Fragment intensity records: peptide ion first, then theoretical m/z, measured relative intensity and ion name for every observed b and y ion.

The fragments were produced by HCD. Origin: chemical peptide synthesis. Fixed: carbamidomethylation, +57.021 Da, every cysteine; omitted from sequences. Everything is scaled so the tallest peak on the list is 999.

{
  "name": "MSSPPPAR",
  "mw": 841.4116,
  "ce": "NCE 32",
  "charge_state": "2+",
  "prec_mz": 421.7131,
  "m_z": [175.119,219.080,220.634,269.161,306.112,312.677,343.209,440.262,537.314,624.346,711.378],
  "abundance": [80,110,220,639,30,30,310,999,759,450,500],
  "ion": ["y_1","b_2","y_4(2+)","y_5(2+)","b_3","y_6(2+)","y_3","y_4","y_5","y_6","y_7"]
}

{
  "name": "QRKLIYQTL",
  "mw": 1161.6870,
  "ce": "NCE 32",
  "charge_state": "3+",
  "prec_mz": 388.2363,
  "m_z": [132.102,233.150,263.677,285.167,320.219,401.750,413.262,465.780,526.346,639.430,802.493],
  "abundance": [999,260,50,200,120,390,210,70,400,549,170],
  "ion": ["y_1","y_2","b_4(2+)","b_2","b_5(2+)","b_6(2+)","b_3","b_7(2+)","b_4","b_5","b_6"]
}

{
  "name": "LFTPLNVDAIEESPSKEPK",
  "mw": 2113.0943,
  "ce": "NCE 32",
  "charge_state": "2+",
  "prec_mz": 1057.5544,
  "m_z": [147.113,244.166,261.160,362.207,373.208,685.388,771.886,772.420,876.954,901.463,927.478,1030.505,1143.589,1214.626,1329.653,1428.722,1542.765,1655.849,1752.901,1853.949,1870.943],
  "abundance": [90,589,519,170,80,559,180,370,709,290,240,529,310,450,999,360,430,110,470,70,80],
  "ion": ["y_1","y_2","b_2","b_3","y_3","y_6","y_14(2+)","y_7","y_16(2+)","y_8","y_17(2+)","y_9","y_10","y_11","y_12","y_13","y_14","y_15","y_16","y_17","b_17"]
}

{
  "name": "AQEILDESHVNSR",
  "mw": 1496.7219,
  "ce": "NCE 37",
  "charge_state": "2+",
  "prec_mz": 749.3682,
  "m_z": [175.119,200.103,262.151,329.146,350.180,376.194,414.702,442.230,472.215,475.262,528.757,585.299,612.321,699.353,828.396,943.423,1056.507,1169.591,1298.634],
  "abundance": [140,999,80,869,30,210,10,100,50,210,110,20,220,450,589,709,849,290,290],
  "ion": ["y_1","b_2","y_2","b_3","y_6(2+)","y_3","y_7(2+)","b_4","y_8(2+)","y_4","y_9(2+)","y_10(2+)","y_5","y_6","y_7","y_8","y_9","y_10","y_11"]
}

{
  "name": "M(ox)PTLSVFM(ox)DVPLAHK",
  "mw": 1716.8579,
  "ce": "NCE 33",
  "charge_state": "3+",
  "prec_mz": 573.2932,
  "m_z": [147.113,245.095,283.176,284.172,332.711,346.143,355.209,459.227,463.742,468.293,537.276,546.259,565.346,630.326,645.328,664.414,779.441,792.396,926.476,1054.458,1073.545],
  "abundance": [40,90,110,200,20,50,140,70,60,60,60,70,999,20,170,90,150,140,70,60,20],
  "ion": ["y_1","b_2","y_5(2+)","y_2","y_6(2+)","b_3","y_3","b_4","y_8(2+)","y_4","y_9(2+)","b_5","y_5","y_11(2+)","b_6","y_6","y_7","b_7","y_8","b_9","y_9"]
}

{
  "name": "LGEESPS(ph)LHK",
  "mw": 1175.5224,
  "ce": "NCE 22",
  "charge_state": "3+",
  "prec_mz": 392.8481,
  "m_z": [147.113,171.113,199.132,284.172,300.155,331.157,374.673,397.256,429.198,439.194,503.716,516.230,532.226,564.254,661.307,748.339,877.382],
  "abundance": [140,360,20,110,70,140,70,60,110,80,80,50,999,40,180,160,90],
  "ion": ["y_1","b_2","y_3(2+)","y_2","b_3","y_5(2+)","y_6(2+)","y_3","b_4","y_7(2+)","y_8(2+)","b_5","y_9(2+)","y_4","y_5","y_6","y_7"]
}

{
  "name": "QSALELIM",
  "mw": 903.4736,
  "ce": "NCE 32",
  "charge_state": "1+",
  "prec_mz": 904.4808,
  "m_z": [216.098,263.142,287.135,400.219,529.262,642.346,755.430],
  "abundance": [704,164,982,508,999,540,115],
  "ion": ["b_2","y_2","b_3","b_4","b_5","b_6","b_7"]
}

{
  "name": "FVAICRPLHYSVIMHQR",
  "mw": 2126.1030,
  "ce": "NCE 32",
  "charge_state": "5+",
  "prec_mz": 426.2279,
  "m_z": [175.119,220.622,247.144,286.142,303.178,318.181,342.684,390.866,392.218,435.734,440.236,512.945,517.266,566.289,571.277,585.795,603.984,627.663,629.332,684.361,690.864,783.429,848.930,870.461,957.534,1033.525],
  "abundance": [240,190,160,160,350,20,100,70,70,110,799,30,150,290,999,160,140,120,20,749,40,300,110,649,30,270],
  "ion": ["y_1","y_3(2+)","b_2","y_4(2+)","y_2","b_3","y_5(2+)","y_9(3+)","y_6(2+)","y_7(2+)","y_3","y_12(3+)","y_8(2+)","y_13(3+)","y_4","y_9(2+)","y_14(3+)","y_15(3+)","b_10(2+)","y_5","y_11(2+)","y_6","y_13(2+)","y_7","b_8","y_8"]
}

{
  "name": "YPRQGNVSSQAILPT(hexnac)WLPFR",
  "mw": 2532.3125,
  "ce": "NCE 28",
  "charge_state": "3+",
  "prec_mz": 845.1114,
  "m_z": [419.240,532.324,545.283,559.273,594.791,651.333,707.875,718.404,815.416,989.480,1117.538,1119.583,1188.576,1232.667,1301.660,1345.751,1414.744,1416.789],
  "abundance": [200,70,50,170,739,500,190,60,80,50,50,999,200,410,140,70,270,70],
  "ion": ["y_3","y_4","b_4","b_10(2+)","b_11(2+)","b_12(2+)","b_13(2+)","y_5","b_7","b_9","b_10","y_7","b_11","y_8","b_12","y_9","b_13","y_10"]
}

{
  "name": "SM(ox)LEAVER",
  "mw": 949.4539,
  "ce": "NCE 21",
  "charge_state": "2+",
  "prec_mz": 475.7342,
  "m_z": [175.119,235.075,304.162,348.159,403.230,432.218,474.267,477.201,548.238,603.310,647.307,716.394],
  "abundance": [40,460,70,160,80,100,250,80,30,400,30,999],
  "ion": ["y_1","b_2","y_2","b_3","y_3","y_7(2+)","y_4","b_4","b_5","y_5","b_6","y_6"]
}

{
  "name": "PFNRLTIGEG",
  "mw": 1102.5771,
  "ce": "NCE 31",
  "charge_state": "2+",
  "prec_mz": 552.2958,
  "m_z": [245.128,262.103,314.682,365.206,421.748,450.259,514.780,515.273,628.357,729.404,842.488,859.463,899.510,1006.532],
  "abundance": [130,232,188,622,174,232,246,376,174,999,695,854,970,840],
  "ion": ["b_2","y_3","b_5(2+)","b_6(2+)","b_7(2+)","b_8(2+)","b_9(2+)","b_4","b_5","b_6","b_7","y_8","b_8","y_9"]
}

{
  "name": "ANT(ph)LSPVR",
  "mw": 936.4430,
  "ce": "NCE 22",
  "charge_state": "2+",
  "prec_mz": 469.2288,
  "m_z": [175.119,186.087,367.101,371.240,433.710,458.272,480.185,567.217,571.356,752.370,763.339,866.413],
  "abundance": [60,250,180,460,120,999,70,110,260,140,10,10],
  "ion": ["y_1","b_2","b_3","y_3","y_7(2+)","y_4","b_4","b_5","y_5","y_6","b_7","y_7"]
}

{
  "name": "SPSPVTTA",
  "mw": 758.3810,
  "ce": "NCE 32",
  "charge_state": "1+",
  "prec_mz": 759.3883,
  "m_z": [185.092,191.103,272.124,292.150,369.177,468.245,488.271,569.293,575.304,670.341,672.356],
  "abundance": [669,60,380,380,300,639,999,170,90,60,80],
  "ion": ["b_2","y_2","b_3","y_3","b_4","b_5","y_5","b_6","y_6","b_7","y_7"]
}

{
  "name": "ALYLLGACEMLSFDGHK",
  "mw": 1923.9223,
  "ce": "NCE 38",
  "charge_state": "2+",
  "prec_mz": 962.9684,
  "m_z": [147.113,185.128,284.172,341.193,348.192,456.220,461.276,603.289,690.321,803.405,934.445,1063.488,1223.518,1294.555,1351.577,1464.661],
  "abundance": [50,450,110,290,999,190,130,180,390,160,130,80,130,50,220,70],
  "ion": ["y_1","b_2","y_2","y_3","b_3","y_4","b_4","y_5","y_6","y_7","y_8","y_9","y_10","y_11","y_12","y_13"]
}